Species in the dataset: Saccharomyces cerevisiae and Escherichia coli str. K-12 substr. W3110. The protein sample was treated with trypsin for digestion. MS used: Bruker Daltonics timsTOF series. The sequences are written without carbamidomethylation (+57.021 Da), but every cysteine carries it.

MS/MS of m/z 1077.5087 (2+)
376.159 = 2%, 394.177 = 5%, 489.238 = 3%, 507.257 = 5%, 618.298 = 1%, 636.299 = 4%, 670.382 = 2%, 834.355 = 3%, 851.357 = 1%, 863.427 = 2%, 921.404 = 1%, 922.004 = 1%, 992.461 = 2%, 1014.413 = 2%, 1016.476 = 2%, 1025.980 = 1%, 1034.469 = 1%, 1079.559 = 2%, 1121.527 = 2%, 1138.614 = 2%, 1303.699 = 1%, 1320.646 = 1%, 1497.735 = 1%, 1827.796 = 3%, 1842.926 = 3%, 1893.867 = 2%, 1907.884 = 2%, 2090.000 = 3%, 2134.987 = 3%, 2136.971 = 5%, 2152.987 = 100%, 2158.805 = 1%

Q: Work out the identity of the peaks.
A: y3 +CSK (394.18); y4 +I (507.26); y5 +E (636.30); y7 +NI (863.43); y8 +E (992.46); y11 +SLQ (1320.65); y16 (1893.87); b3 +M[Oxidation]ID (376.16); b4 +L (489.24); b7 +SEE (834.36); b8 +S (921.40); b9 +L (1034.47); y5-H2O (618.30); b9-H2O (1016.48)

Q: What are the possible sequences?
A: M[Oxidation]IDLSEESLQENIEICSK
Assignment confidence: 90%

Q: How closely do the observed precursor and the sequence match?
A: The calculated m/z equals 1077.5007; accordingly, the error equals +7.4 ppm.

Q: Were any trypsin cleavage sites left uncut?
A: It has none.